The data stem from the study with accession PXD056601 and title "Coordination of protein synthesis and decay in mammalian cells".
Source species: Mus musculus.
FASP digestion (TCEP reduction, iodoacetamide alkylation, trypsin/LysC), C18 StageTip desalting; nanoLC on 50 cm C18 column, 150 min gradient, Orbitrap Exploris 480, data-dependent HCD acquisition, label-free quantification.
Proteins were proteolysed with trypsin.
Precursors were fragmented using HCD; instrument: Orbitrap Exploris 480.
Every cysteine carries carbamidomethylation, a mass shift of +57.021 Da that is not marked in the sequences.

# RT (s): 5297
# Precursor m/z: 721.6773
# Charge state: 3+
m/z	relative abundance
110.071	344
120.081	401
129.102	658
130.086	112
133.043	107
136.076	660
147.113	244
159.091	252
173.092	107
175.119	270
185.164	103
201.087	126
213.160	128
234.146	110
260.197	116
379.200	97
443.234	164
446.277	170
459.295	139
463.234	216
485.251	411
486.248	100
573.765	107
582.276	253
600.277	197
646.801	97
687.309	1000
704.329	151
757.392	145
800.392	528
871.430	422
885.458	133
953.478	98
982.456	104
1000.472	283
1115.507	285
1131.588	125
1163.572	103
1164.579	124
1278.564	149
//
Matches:
1. KAFTHTAQYDEAISDYFR, probability 0.99
Modifications: none; Calculated monoisotopic mass: 2162.0069 Da; Share of listed intensity explained: 66%; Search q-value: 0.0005
Explained peaks: y1 175.119, y3 485.251, y4 600.277, y5 687.309, y6 800.392, y7 871.430, y8 1000.472, y9 1115.507, y10 1278.564, b7 757.392, b7(2+) 379.200, b8 885.458, b8(2+) 443.234, b10(2+) 582.276, b11(2+) 646.801, b10-17(2+) 573.765, int(TA) 173.092, int(EA) 201.087, imm(H) 110.071, imm(F) 120.081, imm(Y) 136.076